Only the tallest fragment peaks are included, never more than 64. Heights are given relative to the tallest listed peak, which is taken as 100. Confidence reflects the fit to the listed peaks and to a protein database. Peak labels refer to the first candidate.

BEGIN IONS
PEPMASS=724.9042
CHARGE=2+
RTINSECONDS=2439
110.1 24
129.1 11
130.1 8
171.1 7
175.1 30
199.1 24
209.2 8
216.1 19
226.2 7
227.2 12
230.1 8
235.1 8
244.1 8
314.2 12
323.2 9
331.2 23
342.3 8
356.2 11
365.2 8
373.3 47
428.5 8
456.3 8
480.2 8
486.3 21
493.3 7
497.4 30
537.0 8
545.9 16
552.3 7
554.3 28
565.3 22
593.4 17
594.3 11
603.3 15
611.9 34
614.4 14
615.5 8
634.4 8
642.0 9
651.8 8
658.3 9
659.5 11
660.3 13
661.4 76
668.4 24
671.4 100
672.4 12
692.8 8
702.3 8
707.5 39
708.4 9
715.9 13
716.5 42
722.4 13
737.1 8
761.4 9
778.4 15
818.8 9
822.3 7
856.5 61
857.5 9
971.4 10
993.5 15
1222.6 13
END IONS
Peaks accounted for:
175.1	y1
373.3	y3
486.3	y4
614.4	y5
671.4	y6
856.5	y7
993.5	y8
497.4	y8++
554.3	y9++
1222.6	y10
611.9	y10++
668.4	y11++
227.2	b2
342.3	b3
456.3	b4
593.4	b5
778.4	b6
356.2	y3-NH3
659.5	y11-H2O++
209.2	b2-H2O
761.4	b6-NH3
199.1	a2
314.2	a3
565.3	a5
715.9	precursor-H2O++
110.1	immonium H
672.4	y6 isotope
857.5	y7 isotope
Rank 1: LLDNHK[+57.0215]GQLPTR (confidence 0.75)
Measured neutral mass: 1447.794 Da

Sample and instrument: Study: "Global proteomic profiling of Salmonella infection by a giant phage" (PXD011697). organism=Salmonella phage SPN3US. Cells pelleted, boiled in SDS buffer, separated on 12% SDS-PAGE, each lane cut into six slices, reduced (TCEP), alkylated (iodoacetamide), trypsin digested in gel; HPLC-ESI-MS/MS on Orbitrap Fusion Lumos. Recorded for this sample: material: cells; medium: M9CA medium with glucose. The protein sample was treated with trypsin for digestion. Tandem mass spectra were obtained on Orbitrap Fusion Lumos. Low-resolution MS/MS; allow 0.5 m/z on fragment masses.